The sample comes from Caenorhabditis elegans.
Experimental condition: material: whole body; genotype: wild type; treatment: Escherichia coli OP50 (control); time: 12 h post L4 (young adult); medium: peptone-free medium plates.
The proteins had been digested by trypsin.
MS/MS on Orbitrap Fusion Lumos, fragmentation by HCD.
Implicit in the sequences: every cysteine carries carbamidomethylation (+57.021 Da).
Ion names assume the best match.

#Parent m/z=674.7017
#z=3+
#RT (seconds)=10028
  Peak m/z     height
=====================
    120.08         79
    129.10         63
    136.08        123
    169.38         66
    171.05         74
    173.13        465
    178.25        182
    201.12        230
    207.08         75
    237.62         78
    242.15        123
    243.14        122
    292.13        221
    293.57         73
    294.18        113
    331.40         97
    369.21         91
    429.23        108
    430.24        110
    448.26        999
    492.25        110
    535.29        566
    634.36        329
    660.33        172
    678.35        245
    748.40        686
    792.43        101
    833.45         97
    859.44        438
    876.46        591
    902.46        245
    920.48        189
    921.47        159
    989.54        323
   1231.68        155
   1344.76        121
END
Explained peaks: y2 +FK 294.18; y4 +PG 448.26; y5 +S 535.29; y6 +V 634.36; y7 +N 748.40; y8 +Q 876.46; y9 +L 989.54; y11 +EL 1231.68; y12 +I 1344.76; b2 +TV 201.12; b4 +YQ 492.25; b6 +SV 678.35; b8 +IE 920.48; y1-H2O 129.10; y4-H2O 430.24; y8-NH3 859.44; b6-H2O 660.33; b8-H2O 902.46; a2 173.13; internal LQ 242.15; internal IE 243.14; internal YQ 292.13; internal SVIE 429.23; imm(F) 120.08; imm(Y) 136.08
What it could be:
1. TVYQSVIELLQNVSPGFK (confidence 0.99)
Mods: none; Calculated mass: 2021.0833 Da; Cleavages seen: 12 of 17; From protein: Clustered mitochondria protein homolog (clu-1, P34466); Position in protein: 272-289; Organism: Caenorhabditis elegans; Precursor neutral mass: 2021.083 Da; Residues the ladder does not order: T1-V2, Y3-Q4, S5-V6, P15-G16, F17-K18